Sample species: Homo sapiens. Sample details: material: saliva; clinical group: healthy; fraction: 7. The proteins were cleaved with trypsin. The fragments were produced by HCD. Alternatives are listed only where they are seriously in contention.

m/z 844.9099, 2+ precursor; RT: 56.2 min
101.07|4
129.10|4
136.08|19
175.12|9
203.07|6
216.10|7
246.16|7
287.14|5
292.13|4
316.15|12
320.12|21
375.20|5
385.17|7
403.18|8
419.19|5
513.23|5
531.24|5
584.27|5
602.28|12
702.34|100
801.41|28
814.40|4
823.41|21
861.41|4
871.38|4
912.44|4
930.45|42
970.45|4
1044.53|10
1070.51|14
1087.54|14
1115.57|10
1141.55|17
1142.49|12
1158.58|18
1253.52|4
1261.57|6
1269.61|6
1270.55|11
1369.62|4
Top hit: SDLSQAR(cit)EVPTEEAR, confident, 99%
Modifications: citrullination on R7
Chemical formula: C68H113N21O29
Mass error: +2.3 ppm
Bond coverage: 11 of 14
Protein match: Ras-related protein Rab-25 (RAB25, P57735)
Protein positions: 127-141
Species: Homo sapiens
Measured neutral mass: 1687.805 Da
Fragment matches:
| m/z | ion |
|---|---|
| 101.07 | immonium Q |
| 175.12 | y1+ |
| 203.07 | b2+ |
| 216.10 | int SQ |
| 246.16 | y2+ |
| 287.14 | int R(cit)E |
| 316.15 | b3+ |
| 375.20 | y3+ |
| 385.17 | b4-H2O+ |
| 403.18 | b4+ |
| 513.23 | b5-H2O+ |
| 531.24 | b5+ |
| 584.27 | b6-H2O+ |
| 602.28 | b6+ |
| 702.34 | y6+ |
| 801.41 | y7+ |
| 871.38 | b8-NH3+ |
| 912.44 | y8-H2O+ |
| 930.45 | y8+ |
| 970.45 | b9-NH3+ |
| 1070.51 | y9-NH3+ |
| 1087.54 | y9+ |
| 1141.55 | y10-NH3+ |
| 1158.58 | y10+ |
| 1269.61 | y11-NH3+ |